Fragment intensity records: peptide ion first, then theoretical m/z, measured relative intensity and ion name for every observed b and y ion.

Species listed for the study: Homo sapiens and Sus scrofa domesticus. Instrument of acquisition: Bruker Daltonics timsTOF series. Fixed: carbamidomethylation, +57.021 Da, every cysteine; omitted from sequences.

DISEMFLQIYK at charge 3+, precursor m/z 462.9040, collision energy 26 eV
310.176 (53) [y2] | 316.150 (55) [b3] | 423.260 (46) [y3] | 445.193 (56) [b4] | 551.319 (39) [y4] | 576.233 (38) [b5] | 664.403 (100) [y5] | 811.471 (12) [y6] | 942.512 (31) [y7]

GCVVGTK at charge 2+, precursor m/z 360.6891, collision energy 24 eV
218.059 (25) [b2] | 248.160 (37) [y2] | 305.182 (44) [y3] | 317.128 (21) [b3] | 404.250 (100) [y4] | 503.319 (66) [y5]

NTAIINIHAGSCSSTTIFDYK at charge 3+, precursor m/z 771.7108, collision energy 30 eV
216.098 (45) [b2] | 287.135 (52) [b3] | 400.219 (51) [b4] | 425.203 (79) [y3] | 513.303 (37) [b5] | 572.271 (15) [y4] | 685.356 (34) [y5] | 786.403 (35) [y6] | 887.451 (15) [y7] | 900.915 (41) [y16++] |
957.457 (43) [y17++] | 1013.999 (39) [y18++] | 1049.517 (100) [y19++] | 1084.010 (35) [b20++] | 1365.599 (8) [y12]

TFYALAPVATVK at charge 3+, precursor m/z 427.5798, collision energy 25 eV
249.123 (45) [b2] | 307.697 (58) [y6++] | 347.229 (13) [y3] | 412.187 (86) [b3] | 418.266 (71) [y4] | 483.224 (67) [b4] | 517.334 (100) [y5] | 596.308 (53) [b5] | 614.387 (40) [y6] | 667.345 (24) [b6] |
685.424 (41) [y7] | 798.508 (26) [y8]

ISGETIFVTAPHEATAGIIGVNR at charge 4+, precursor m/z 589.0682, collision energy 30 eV
289.162 (28) [y2] | 445.252 (59) [y4] | 558.336 (85) [y5] | 601.319 (100) [b6] | 777.894 (71) [b15++] | 803.439 (75) [y16++] | 900.526 (45) [y9]

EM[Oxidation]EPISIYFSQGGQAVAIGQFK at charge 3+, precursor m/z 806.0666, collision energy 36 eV
294.181 (47) [y2] | 406.128 (49) [b3] | 422.240 (41) [y3] | 479.261 (47) [y4] | 538.298 (62) [y11++] | 592.345 (48) [y5] | 602.328 (100) [y12++] | 616.265 (38) [b5] | 645.844 (63) [y13++] | 663.382 (65) [y6] |
762.451 (74) [y7] | 800.910 (42) [y15++] | 816.381 (40) [b7] | 833.488 (83) [y8] | 900.968 (44) [y17++] | 961.547 (32) [y9] | 979.444 (44) [b8] | 1006.036 (22) [y19++] | 1018.568 (29) [y10] | 1075.589 (40) [y11] |
1126.513 (6) [b9] | 1437.749 (22) [y14] | 1600.812 (22) [y15]

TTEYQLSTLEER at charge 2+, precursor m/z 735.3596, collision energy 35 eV
332.145 (45) [b3] | 433.204 (41) [y3] | 495.209 (57) [b4] | 546.288 (28) [y4] | 623.267 (17) [b5] | 647.336 (62) [y5] | 734.368 (100) [y6] | 736.351 (44) [b6] | 823.383 (29) [b7] | 847.452 (16) [y7] |
924.431 (44) [b8] | 975.511 (20) [y8] | 1138.574 (23) [y9] | 1267.616 (20) [y10]

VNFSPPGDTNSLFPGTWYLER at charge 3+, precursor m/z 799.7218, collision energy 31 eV
361.187 (30) [b3] | 417.246 (44) [y3] | 448.219 (69) [b4] | 511.259 (57) [y8++] | 545.272 (37) [b5] | 580.309 (49) [y4] | 584.793 (8) [y9++] | 766.388 (32) [y5] | 814.373 (35) [b8] | 867.436 (19) [y6] |
924.457 (52) [y7] | 926.947 (32) [y16++] | 975.473 (42) [y17++] | 1021.510 (100) [y8] | 1116.496 (52) [b11] | 1168.579 (77) [y9] | 1229.580 (39) [b12] | 1376.648 (45) [b13]

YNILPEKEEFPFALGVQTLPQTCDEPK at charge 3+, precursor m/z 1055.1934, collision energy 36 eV
244.166 (36) [y2] | 278.114 (66) [b2] | 391.198 (51) [b3] | 494.261 (21) [b8++] | 504.282 (42) [b4] | 648.266 (40) [y5] | 658.811 (41) [y11++] | 680.843 (20) [b11++] | 708.345 (6) [y12++] | 730.377 (36) [b6] |
754.377 (73) [b12++] | 789.896 (100) [b13++] | 793.398 (19) [y14++] | 858.472 (24) [b7] | 874.948 (33) [b15++] | 924.483 (60) [b16++] | 974.425 (46) [y8] | 988.512 (64) [b17++] | 1039.036 (30) [b18++] | 1095.578 (50) [b19++] |
1116.557 (23) [b9] | 1188.557 (28) [y10] | 1263.626 (30) [b10] | 1316.615 (30) [y11] | 1330.649 (29) [y23++]

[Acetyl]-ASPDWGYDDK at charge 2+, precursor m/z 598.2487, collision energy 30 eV
377.167 (42) [y3] | 413.167 (21) [b4] | 540.230 (55) [y4] | 597.251 (100) [y5] | 656.267 (67) [b6] | 783.331 (59) [y6] | 898.358 (43) [y7] | 995.411 (51) [y8] | 1082.443 (57) [y9]

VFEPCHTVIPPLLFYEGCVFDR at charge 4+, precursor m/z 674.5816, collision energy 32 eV
290.146 (56) [y2] | 437.214 (38) [y3] | 523.224 (63) [y8++] | 536.283 (100) [y4] | 590.795 (78) [b10++] | 639.321 (91) [b11++] | 696.313 (33) [y5] | 752.405 (67) [b13++] | 753.335 (73) [y6] | 806.895 (59) [y13++] |
871.377 (31) [b7] | 882.377 (43) [y7] | 970.445 (41) [b8] | 1045.441 (17) [y8] | 1083.529 (55) [b9] | 1192.509 (33) [y9] | 1390.719 (72) [b12] | 1515.730 (44) [y12]

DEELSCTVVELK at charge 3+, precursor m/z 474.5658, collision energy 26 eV
245.077 (32) [b2] | 260.197 (36) [y2] | 374.119 (81) [b3] | 389.239 (54) [y3] | 487.203 (18) [b4] | 488.308 (41) [y4] | 574.235 (47) [b5] | 587.376 (100) [y5] | 688.424 (24) [y6] | 835.314 (18) [b7] |
848.455 (41) [y7] | 935.487 (16) [y8]

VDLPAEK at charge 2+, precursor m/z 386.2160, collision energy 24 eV
215.103 (41) [b2] | 276.155 (25) [y2] | 347.193 (34) [y3] | 444.245 (100) [y4] | 557.329 (43) [y5] | 672.356 (38) [y6]

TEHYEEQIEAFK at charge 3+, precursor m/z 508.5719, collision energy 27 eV
294.181 (57) [y2] | 304.176 (89) [y5++] | 365.218 (45) [y3] | 368.156 (53) [b3] | 494.261 (52) [y4] | 531.220 (100) [b4] | 607.345 (11) [y5] | 660.262 (34) [b5] | 689.302 (9) [b11++] | 789.305 (69) [b6] |
917.364 (80) [b7]